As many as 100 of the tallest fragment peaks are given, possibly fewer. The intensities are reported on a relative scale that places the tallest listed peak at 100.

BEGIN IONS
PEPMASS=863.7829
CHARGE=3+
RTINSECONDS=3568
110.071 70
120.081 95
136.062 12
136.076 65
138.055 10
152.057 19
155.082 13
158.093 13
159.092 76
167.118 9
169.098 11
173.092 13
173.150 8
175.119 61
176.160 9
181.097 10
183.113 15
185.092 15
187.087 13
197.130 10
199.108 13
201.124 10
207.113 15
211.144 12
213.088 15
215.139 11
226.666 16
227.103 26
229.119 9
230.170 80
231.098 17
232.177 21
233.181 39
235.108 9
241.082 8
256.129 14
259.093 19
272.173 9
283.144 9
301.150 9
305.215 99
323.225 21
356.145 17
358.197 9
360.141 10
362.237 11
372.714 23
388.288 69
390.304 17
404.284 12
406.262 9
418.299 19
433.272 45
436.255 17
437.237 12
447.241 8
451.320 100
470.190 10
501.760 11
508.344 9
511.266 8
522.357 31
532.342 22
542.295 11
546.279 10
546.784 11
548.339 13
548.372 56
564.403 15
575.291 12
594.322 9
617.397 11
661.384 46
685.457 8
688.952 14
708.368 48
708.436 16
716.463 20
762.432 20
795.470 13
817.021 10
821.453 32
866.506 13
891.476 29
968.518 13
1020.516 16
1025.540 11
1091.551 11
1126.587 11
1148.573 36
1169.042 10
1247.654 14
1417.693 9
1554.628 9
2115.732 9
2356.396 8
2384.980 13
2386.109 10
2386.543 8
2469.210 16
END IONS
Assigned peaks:
y1 +K[+304.2071] 451.320
y2 +A 522.357
y3 +W 708.436
y4 +S 795.470
y5 +A 866.506
b1 +[+304.2071]-M 436.255
b3 +AS 594.322
b4 +N 708.368
b5 +I 821.453
b6 +F 968.518
b7 +G 1025.540
b8 +T 1126.587
GTP internal 256.129
PEE internal 356.145
PEEN internal 470.190
immonium F 120.081
immonium W 159.092
tag ion 305.215
Putative IDs:
1. [+304.2071]-MASNIFGTPEENQASWAK[+304.2071]: 99%
Elemental formula: C102[13C]14H179N25[15N]4O35S
Calculated monoisotopic mass: 2588.3190 Da
Precursor mass error: +3.0 ppm
Backbone bonds with an ion: 12 of 17
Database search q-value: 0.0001
Source protein: Jupiter microtubule associated homolog 1 (JPT1, Q9UK76)
Residues: 47-64
Species: Homo sapiens
Precursor neutral mass: 2588.327 Da
Residues whose order the peaks leave open: A2-S3, P9-Q13

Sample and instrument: Sample from Homo sapiens. Conditions of this sample: strain: LNCaP; material: nuclear lysate. The digesting enzyme was trypsin. Fragmentation was carried out by HCD, with Orbitrap Exploris 480 as the instrument.